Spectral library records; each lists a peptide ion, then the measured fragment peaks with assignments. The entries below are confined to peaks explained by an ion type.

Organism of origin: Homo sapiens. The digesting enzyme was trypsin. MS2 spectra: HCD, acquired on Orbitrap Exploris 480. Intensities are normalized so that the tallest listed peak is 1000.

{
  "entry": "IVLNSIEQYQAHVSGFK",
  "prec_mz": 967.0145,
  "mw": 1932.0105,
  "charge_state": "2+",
  "mz_values": [129.10,130.09,147.11,185.16,200.14,202.08,213.16,228.13,294.18,297.16,315.17,326.24,327.20,351.20,414.23,428.25,438.23,440.29,444.21,509.31,527.32,537.30,656.36,674.36,745.40,747.37,804.39,852.43,860.94,873.46,1036.52,1146.57,1147.55,1164.58,1275.61,1293.62,1396.72,1406.71,1493.73,1590.76,1607.78,1720.87],
  "intensity_values": [89,59,139,910,66,110,1000,230,68,271,324,169,89,122,74,64,471,72,50,142,147,218,47,425,375,71,76,67,113,293,473,50,230,350,155,864,61,248,356,92,272,168],
  "annotation": ["y1-H2O","y1-NH3","y1","a2","internal-LN-CO","internal-NS","b2","internal-LN","y2","internal-LNS-H2O","internal-LNS","b3","internal-VLN","y3","internal-VLNS","internal-LNSI","y4","b4","internal-NSIE","b5-H2O","b5","y5","y6-H2O","y6","y7","y13 2+","y14 2+","y15-NH3 2+","y15 2+","y8","y9","y10-H2O","y10-NH3","y10","y11-H2O","y11","b12","y12","y13","y14-NH3","y14","y15"]
}
Confidence: 0.99

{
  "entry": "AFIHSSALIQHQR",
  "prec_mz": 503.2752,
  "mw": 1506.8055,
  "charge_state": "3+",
  "mz_values": [120.08,175.12,191.12,219.11,220.62,223.15,225.10,251.15,276.14,303.18,392.88,423.21,440.24,468.25,469.26,520.28,551.27,556.29,568.29,579.81,580.31,588.82,681.38,696.35,714.35,794.46,827.44,952.53,1039.57],
  "intensity_values": [850,634,620,380,166,187,344,348,125,273,361,126,671,137,162,224,317,152,1000,142,155,295,473,285,419,125,286,269,429],
  "annotation": ["Imm-F","y1","a2","b2","y3 2+","internal-IH-CO","internal-HS","internal-IH","y4-NH3 2+","y2","y10 3+","y3-NH3","y3","y8-NH3 2+","b4","y9 2+","y4-NH3","b5","y4","y10-H2O 2+","y10-NH3 2+","y10 2+","y5","b7-H2O","b7","y6","b8","y8","y9"]
}
Confidence: 0.99